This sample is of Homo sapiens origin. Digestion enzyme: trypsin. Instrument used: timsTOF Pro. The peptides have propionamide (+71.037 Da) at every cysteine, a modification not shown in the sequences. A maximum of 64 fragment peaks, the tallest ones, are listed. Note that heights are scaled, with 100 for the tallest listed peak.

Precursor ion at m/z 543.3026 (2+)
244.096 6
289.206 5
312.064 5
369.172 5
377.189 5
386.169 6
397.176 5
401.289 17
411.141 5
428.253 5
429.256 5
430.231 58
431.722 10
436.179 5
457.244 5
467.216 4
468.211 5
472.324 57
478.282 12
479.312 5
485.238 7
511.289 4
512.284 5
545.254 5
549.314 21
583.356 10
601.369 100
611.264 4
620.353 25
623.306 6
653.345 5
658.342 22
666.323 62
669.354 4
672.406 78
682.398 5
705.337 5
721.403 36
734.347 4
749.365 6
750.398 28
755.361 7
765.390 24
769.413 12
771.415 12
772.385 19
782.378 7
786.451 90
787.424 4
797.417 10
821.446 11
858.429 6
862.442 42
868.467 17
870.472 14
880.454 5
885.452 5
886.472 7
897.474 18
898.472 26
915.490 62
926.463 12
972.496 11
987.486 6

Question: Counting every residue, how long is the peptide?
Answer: Its length is 10 residues.

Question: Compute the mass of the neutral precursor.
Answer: 1084.591 Da [(m/z − 1.00728) × 2].

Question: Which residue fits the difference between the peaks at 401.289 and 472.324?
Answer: Difference 71.035, in line with alanine (A) (residue mass 71.037).

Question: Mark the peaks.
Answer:
601.369	y5
786.451	y7
672.406	y6
915.490	y8
472.324	y4
898.472	y8-NH3
897.474	y8-H2O
401.289	y3
583.356	y5-H2O
485.238	b5
244.096	int(EN)
386.169	int(NAEA)
397.176	b4-NH3
457.244	a5
468.211	b5-NH3

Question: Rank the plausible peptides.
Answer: GLENAEALIR
Chance of being right: 99%

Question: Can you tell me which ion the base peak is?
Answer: It is y5 at m/z 601.369: the last 5 residues (EALIR), charge 1+.

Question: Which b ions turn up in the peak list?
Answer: b5.

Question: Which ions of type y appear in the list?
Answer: y3, y4, y5, y6, y7 and y8.

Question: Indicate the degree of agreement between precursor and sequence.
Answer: Since the calculated m/z is 543.3011, the error works out to +2.7 ppm.